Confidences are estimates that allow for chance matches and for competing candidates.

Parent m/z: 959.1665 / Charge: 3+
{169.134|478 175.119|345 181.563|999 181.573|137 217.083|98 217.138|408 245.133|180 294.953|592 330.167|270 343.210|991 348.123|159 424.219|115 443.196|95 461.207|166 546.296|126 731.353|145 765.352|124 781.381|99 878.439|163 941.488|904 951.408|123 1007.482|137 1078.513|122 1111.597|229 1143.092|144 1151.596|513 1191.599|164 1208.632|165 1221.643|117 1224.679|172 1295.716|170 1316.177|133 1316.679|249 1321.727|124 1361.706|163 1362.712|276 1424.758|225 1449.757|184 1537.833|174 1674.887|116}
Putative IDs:
1. LMSELPSLQSDHLEALK(ac)PIC(cam)LDPAR | very high
Chemical formula: C125H207N33O40S2
Mass error: +5.5 ppm
Bond coverage: 13 of 24
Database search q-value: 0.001
From protein: Pre-tRNA-processing protein PTA1 (PTA1, Q01329)
Position in protein: 713-737
Residues the ladder does not order: L1-M2, S3-E4, P6-D11, P18-I19, C20-D22, P23-A24
Labelled peaks:
{169.134|478(n/a) 175.119|345(y1) 181.563|999(n/a) 181.573|137(n/a) 217.083|98(int SE) 217.138|408(a2) 245.133|180(b2) 294.953|592(n/a) 330.167|270(int SEL) 343.210|991(y3) 348.123|159(int MSE) 424.219|115(n/a) 443.196|95(b4-H2O) 461.207|166(b4) 546.296|126(n/a) 731.353|145(y6) 765.352|124(n/a) 781.381|99(n/a) 878.439|163(n/a) 941.488|904(y8) 951.408|123(n/a) 1007.482|137(n/a) 1078.513|122(n/a) 1111.597|229(y9) 1143.092|144(y20-NH3++) 1151.596|513(y20++) 1191.599|164(n/a) 1208.632|165(n/a) 1221.643|117(n/a) 1224.679|172(y10) 1295.716|170(y11) 1316.177|133(y23++) 1316.679|249(y23++ 13C) 1321.727|124(n/a) 1361.706|163(n/a) 1362.712|276(n/a) 1424.758|225(y12) 1449.757|184(n/a) 1537.833|174(y13) 1674.887|116(y14)}

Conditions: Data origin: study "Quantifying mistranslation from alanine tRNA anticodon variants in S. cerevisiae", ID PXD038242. The sample was obtained from Saccharomyces cerevisiae. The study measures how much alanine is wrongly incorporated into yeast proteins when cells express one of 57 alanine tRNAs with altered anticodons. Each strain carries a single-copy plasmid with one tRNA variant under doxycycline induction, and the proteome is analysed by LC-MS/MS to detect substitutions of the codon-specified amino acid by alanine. Recorded for this sample: material: cells; medium: medium lacking leucine and uracil. Digestion: trypsin. Spectra were recorded on Orbitrap Eclipse using HCD fragmentation.